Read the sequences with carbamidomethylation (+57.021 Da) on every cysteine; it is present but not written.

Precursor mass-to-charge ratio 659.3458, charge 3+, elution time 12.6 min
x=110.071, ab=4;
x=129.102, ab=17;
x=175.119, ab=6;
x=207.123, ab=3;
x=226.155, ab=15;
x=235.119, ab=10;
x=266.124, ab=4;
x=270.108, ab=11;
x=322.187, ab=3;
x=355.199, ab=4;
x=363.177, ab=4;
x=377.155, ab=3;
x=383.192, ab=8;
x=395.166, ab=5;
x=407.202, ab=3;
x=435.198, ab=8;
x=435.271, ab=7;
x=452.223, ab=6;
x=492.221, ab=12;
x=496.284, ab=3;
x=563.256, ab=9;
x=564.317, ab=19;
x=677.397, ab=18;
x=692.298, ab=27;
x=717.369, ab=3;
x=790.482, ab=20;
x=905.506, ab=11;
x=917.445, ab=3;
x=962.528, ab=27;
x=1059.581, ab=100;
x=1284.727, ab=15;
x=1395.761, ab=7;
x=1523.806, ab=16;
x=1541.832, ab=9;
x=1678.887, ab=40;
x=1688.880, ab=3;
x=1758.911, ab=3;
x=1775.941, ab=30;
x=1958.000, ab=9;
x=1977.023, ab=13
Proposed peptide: [+42.0106]-ASPHQEPKPGDLIEIFR
Match probability: 99%
Not ruled out: -
Mods: acetylation on the N-terminus
Elemental formula: C89H138N24O27
Calculated monoisotopic mass: 1975.0163 Da
Mass error: -0.4 ppm
Intensity explained: 90%
Fragment annotation:
x=110.071, ab=4, ann=imm H;
x=129.102, ab=17, ann=?;
x=175.119, ab=6, ann=y1;
x=207.123, ab=3, ann=int PH-CO;
x=226.155, ab=15, ann=int PK;
x=235.119, ab=10, ann=int PH;
x=266.124, ab=4, ann=int HQ;
x=270.108, ab=11, ann=int PGD;
x=322.187, ab=3, ann=y2;
x=355.199, ab=4, ann=int EPK;
x=363.177, ab=4, ann=int PHQ;
x=377.155, ab=3, ann=int HQE-H2O;
x=383.192, ab=8, ann=int PGDL;
x=395.166, ab=5, ann=int HQE;
x=407.202, ab=3, ann=a4;
x=435.198, ab=8, ann=b4;
x=435.271, ab=7, ann=y3;
x=452.223, ab=6, ann=?;
x=492.221, ab=12, ann=int PHQE;
x=496.284, ab=3, ann=?;
x=563.256, ab=9, ann=b5;
x=564.317, ab=19, ann=y4;
x=677.397, ab=18, ann=y5;
x=692.298, ab=27, ann=b6;
x=717.369, ab=3, ann=int PHQEPK;
x=790.482, ab=20, ann=y6;
x=905.506, ab=11, ann=y7;
x=917.445, ab=3, ann=b8;
x=962.528, ab=27, ann=y8;
x=1059.581, ab=100, ann=y9;
x=1284.727, ab=15, ann=y11;
x=1395.761, ab=7, ann=y12-H2O;
x=1523.806, ab=16, ann=y13-H2O;
x=1541.832, ab=9, ann=y13;
x=1678.887, ab=40, ann=y14;
x=1688.880, ab=3, ann=?;
x=1758.911, ab=3, ann=y15-NH3;
x=1775.941, ab=30, ann=y15;
x=1958.000, ab=9, ann=?;
x=1977.023, ab=13, ann=?

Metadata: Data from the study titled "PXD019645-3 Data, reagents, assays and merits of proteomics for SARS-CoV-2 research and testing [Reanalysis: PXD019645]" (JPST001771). Conditions of this sample: material: cells. The enzyme used for digestion was trypsin. MS/MS acquired on Orbitrap Fusion Lumos.